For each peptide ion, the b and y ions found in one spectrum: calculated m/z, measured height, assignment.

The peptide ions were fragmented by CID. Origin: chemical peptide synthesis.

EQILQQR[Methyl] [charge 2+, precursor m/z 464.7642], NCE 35
258.108 8 b2
279.672 1 y4^2
317.193 81 y2
336.214 15 y5^2
371.193 5 b3
445.252 100 y3
484.277 2 b4
558.336 72 y4
612.335 2 b5
671.420 29 y5
740.394 2 b6

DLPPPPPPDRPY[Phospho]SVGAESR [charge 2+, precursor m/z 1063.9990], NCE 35
519.252 1 y5
601.272 1 y10^2
755.838 3 y13^2
804.364 10 y14^2
804.877 2 b14^2
852.891 26 y15^2
901.417 37 y16^2
948.382 2 y8
949.943 100 y17^2
1006.485 48 y18^2
1045.435 7 y9
1082.563 1 b10
1201.536 9 y10
1510.669 2 y13
1607.721 3 y14
1608.746 2 b14
1704.774 4 y15
1801.827 2 y16
1865.847 2 b17

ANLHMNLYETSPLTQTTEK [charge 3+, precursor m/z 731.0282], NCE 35
276.155 2 y2
377.203 4 y3
459.251 48 y8^2
478.251 8 y4
479.234 3 b8^2
502.767 13 y9^2
543.755 9 b9^2
553.290 4 y10^2
567.271 1 b5
594.279 16 b10^2
606.309 13 y5
617.812 3 y11^2
637.795 47 b11^2
681.314 2 b6
686.322 4 b12^2
699.343 10 y12^2
707.357 16 y6
742.864 2 b13^2
793.388 8 b14^2
794.398 6 b7
820.441 5 y7
857.417 7 b15^2
907.941 2 b16^2
917.494 100 y8
946.957 1 y16^2
957.461 4 b8
958.465 8 b17^2
1004.526 12 y9
1022.986 2 b18^2
1086.504 6 b9
1105.573 5 y10
1187.551 3 b10
1234.616 2 y11
1274.583 9 b11

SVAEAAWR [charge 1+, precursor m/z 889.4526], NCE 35
258.145 1 b3
361.198 3 y2
387.187 2 b4
432.235 4 y3
458.225 5 b5
503.272 100 y4
529.262 11 b6
632.315 3 y5
703.352 7 y6
715.341 9 b7
802.421 4 y7

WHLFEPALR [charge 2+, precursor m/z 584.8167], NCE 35
175.119 2 y1
288.203 1 y2
324.146 60 b2
359.240 2 y3
437.230 30 b3
441.219 1 b7^2
456.293 24 y4
491.777 23 y8^2
713.341 9 b5
732.404 50 y6
845.488 100 y7
881.430 2 b7
982.547 2 y8
994.515 5 b8

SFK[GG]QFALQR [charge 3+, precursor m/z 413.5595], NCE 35
175.119 30 y1
208.634 20 y3^2
235.108 37 b2
239.126 2 b3^2
244.153 20 y4^2
303.178 100 y2
317.687 35 y5^2
376.690 44 b5^2
381.716 33 y6^2
416.262 4 y3
468.751 43 b7^2
477.246 12 b3
487.299 98 y4
502.785 87 y7^2
532.780 10 b8^2
576.320 3 y8^2
605.304 22 b4
634.367 35 y5
752.373 10 b5
823.410 8 b6

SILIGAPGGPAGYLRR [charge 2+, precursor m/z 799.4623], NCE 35
314.207 25 b3
331.220 5 y2
427.292 10 b4
444.304 22 y3
445.254 10 y8^2
473.764 2 y9^2
484.313 8 b5
522.291 70 y10^2
555.350 12 b6
557.809 30 y11^2
586.320 38 y12^2
607.367 8 y4
642.862 50 y13^2
652.403 22 b7
664.389 10 y5
699.404 35 y14^2
709.424 10 b8
712.406 10 b15^2
735.426 32 y6
755.946 22 y15^2
766.446 27 b9
832.479 10 y7
863.499 5 b10
889.500 10 y8
934.536 10 b11
946.522 12 y9
991.557 5 b12
1043.574 43 y10
1114.612 8 y11
1154.620 100 b13
1171.633 22 y12
1267.704 18 b14
1284.717 8 y13
1423.806 50 b15

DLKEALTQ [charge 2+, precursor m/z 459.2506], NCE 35
147.076 31 y1
229.118 22 b2
248.124 82 y2
357.213 7 b3
361.208 31 y3
386.216 7 b7^2
401.737 4 y7^2
432.245 9 y4
486.256 4 b4
557.293 38 b5
561.288 22 y5
670.377 100 b6
689.383 73 y6
771.425 73 b7

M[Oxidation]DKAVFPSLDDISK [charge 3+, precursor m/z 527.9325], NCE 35
345.687 1 y6^2
347.229 3 y3
354.673 22 b6^2
389.203 2 y7^2
403.199 7 b7^2
437.729 100 y8^2
446.715 5 b8^2
462.202 3 b4
503.257 16 b9^2
511.264 22 y9^2
561.270 25 b5
577.283 10 y5
618.284 3 b11^2
660.364 4 y12^2
690.367 13 y6
708.339 58 b6
717.877 3 y13^2
777.399 8 y7
874.452 19 y8

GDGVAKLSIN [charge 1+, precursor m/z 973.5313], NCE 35
400.183 5 b5
528.278 8 b6
574.356 7 y5
641.362 47 b7
645.393 5 y6
728.394 21 b8
744.461 2 y7
801.483 33 y8
841.478 100 b9
916.510 15 y9

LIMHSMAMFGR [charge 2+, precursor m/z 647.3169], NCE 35
227.175 7 b2
232.140 3 y2
356.667 3 y6^2
379.209 7 y3
468.713 60 y8^2
495.275 13 b4
510.249 14 y4
531.750 2 b9^2
534.233 100 y9^2
581.286 22 y5
582.307 16 b5
590.775 15 y10^2
712.327 32 y6
713.347 14 b6
784.384 9 b7
799.359 94 y7
915.425 7 b8
936.418 41 y8
1062.493 7 b9
1067.458 34 y9
1119.515 2 b10

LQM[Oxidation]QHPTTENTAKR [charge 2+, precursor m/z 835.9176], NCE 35
517.244 2 b4
589.342 10 y5
641.829 2 y11^2
654.303 27 b5
715.346 15 y12^2
718.384 2 y6
819.432 10 y7
920.480 5 y8
1017.532 100 y9
1154.591 20 y10
1282.650 5 y11
1496.716 10 b13